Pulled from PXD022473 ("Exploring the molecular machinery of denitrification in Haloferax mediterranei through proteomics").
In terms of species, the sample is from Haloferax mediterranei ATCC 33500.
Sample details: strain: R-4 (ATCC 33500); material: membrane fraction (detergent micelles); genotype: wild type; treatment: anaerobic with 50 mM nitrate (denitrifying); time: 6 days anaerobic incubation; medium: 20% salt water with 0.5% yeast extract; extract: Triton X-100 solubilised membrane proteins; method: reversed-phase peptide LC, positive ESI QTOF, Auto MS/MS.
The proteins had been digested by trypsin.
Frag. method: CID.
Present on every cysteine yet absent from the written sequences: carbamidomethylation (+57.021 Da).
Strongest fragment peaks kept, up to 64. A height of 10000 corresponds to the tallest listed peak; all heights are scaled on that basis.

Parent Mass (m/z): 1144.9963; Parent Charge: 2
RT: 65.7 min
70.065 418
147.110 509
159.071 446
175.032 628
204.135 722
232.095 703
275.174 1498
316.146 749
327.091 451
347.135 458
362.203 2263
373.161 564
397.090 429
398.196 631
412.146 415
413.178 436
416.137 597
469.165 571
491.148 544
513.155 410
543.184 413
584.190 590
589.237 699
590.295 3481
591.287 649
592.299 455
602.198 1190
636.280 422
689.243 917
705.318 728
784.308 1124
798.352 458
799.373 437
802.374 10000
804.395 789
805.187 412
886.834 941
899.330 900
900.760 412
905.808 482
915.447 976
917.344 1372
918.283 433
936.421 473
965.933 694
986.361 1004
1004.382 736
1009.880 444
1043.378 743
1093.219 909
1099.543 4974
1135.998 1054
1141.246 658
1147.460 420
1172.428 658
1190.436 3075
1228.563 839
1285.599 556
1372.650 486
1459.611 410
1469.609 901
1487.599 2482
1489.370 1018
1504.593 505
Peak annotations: y1 = 147.110, y2 = 204.135, y3 = 275.174, y4 = 362.203, y6 = 590.295, y7 = 705.318, y8 = 802.374, y9 = 915.447, y11 = 1099.543, y13 = 1285.599, y14 = 1372.650, y20^2+ = 965.933, b7 = 602.198, b8 = 689.243, b10 = 917.344, b11 = 1004.382, b13 = 1190.436, b16 = 1487.599, b6-18 = 513.155, b7-18 = 584.190, b9-18 = 784.308, b10-18 = 899.330, b11-18 = 986.361, b12-18 = 1043.378, b13-18 = 1172.428, b16-18 = 1469.609, a16 = 1459.611, parent-18^2+ = 1135.998, internal SLD = 316.146, internal MSAG = 347.135, imm(P) = 70.065
Sequences that fit: {"DGEGN(deam)GASLDSGEPSIPDPMSAGK": 0.95}
Formula: C92H145N25O41S; Calculated monoisotopic mass: 2287.9751 Da; Error: +1.3 ppm; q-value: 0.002; Species: Haloferax mediterranei; Precursor neutral mass: 2287.978 Da